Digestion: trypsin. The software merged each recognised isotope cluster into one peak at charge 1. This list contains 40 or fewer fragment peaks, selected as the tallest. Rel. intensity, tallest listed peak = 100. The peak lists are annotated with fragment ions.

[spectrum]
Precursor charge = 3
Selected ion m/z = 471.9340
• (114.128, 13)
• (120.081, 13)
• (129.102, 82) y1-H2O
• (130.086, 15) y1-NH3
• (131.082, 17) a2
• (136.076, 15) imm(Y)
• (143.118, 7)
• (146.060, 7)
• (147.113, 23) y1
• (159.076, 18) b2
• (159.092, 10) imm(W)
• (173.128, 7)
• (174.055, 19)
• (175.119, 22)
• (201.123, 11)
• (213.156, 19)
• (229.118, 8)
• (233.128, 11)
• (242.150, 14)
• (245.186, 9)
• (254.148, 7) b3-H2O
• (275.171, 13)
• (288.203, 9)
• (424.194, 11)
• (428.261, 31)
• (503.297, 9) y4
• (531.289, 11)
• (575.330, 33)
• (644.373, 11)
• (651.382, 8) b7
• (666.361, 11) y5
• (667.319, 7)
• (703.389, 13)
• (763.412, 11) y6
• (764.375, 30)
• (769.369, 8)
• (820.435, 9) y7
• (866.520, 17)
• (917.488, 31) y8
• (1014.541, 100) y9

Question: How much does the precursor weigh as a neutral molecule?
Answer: (m/z − 1.00728) × 3 = 1412.780 Da.

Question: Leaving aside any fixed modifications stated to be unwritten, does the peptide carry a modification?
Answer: No modifications to list.

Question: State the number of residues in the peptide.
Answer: 13 residues in total.

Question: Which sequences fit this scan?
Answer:
- ASLKPPGPYAWVK (very high)

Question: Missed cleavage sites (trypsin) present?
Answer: No site was missed.

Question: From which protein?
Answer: Uncharacterized protein LOC104226576 (LOC104226576, A0A1U7WI22, Nicotiana sylvestris), residues 84 to 96 (other genes whose proteins hold it: 2).

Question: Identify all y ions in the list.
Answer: y1, y4, y5, y6, y7, y8 and y9.